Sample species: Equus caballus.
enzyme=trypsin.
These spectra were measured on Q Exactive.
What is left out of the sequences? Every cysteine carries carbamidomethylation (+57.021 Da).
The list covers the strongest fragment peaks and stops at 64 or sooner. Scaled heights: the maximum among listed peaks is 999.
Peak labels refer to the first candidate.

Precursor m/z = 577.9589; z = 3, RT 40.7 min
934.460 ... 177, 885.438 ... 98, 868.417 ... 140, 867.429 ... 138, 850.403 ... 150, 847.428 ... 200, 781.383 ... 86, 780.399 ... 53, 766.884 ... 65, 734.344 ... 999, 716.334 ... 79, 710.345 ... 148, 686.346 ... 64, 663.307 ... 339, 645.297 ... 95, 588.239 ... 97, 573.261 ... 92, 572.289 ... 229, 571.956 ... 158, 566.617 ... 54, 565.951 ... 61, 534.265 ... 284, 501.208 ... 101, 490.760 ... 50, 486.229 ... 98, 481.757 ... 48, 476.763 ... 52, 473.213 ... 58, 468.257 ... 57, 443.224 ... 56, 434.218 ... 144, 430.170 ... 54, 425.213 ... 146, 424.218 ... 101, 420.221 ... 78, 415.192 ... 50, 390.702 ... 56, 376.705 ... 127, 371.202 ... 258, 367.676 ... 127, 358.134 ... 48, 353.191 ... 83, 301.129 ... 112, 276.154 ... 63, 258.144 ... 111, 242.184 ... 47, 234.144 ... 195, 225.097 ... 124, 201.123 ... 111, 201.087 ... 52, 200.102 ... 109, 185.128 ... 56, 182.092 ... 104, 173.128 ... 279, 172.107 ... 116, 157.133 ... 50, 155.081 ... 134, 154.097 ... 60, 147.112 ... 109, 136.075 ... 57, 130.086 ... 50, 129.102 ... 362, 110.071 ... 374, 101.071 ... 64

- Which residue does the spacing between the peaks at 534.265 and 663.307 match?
  For a gap of 129.042, the match is glutamate (E), with residue mass 129.043.

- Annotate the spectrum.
  147.112 [y1], 234.144 [y2], 371.202 [y3], 534.265 [y4], 663.307 [y5], 734.344 [y6], 367.676 [y6^2], 847.428 [y7], 424.218 [y7^2], 934.460 [y8], 710.345 [y14^2], 766.884 [y15^2], 200.102 [b2], 885.438 [b10], 443.224 [b10^2], 129.102 [y1-18], 130.086 [y1-17], 353.191 [y3-18], 645.297 [y5-18], 716.334 [y6-18], 182.092 [b2-18], 780.399 [b9-18], 781.383 [b9-17], 390.702 [b9-18^2], 867.429 [b10-18], 868.417 [b10-17], 434.218 [b10-18^2], 490.760 [b11-18^2], 101.071 [a1], 172.107 [a2], 571.956 [prec-18^3], 157.133 [int(AL-28)], 173.128 [int(SL-28)], 185.128 [int(AL)], 201.087 [int(AE)], 201.123 [int(SL)], 225.097 [int(HS)], 242.184 [int(LK)], 301.129 [int(YH)], 430.170 [int(EYH)], 501.208 [int(AEYH)], 110.071 [Imm-H], 136.075 [Imm-Y], 572.289 [prec-18^3 isotope]

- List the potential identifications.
  QALKDGGGASLAEYHSK
Match confidence: 99%

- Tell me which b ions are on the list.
  b2 and b10.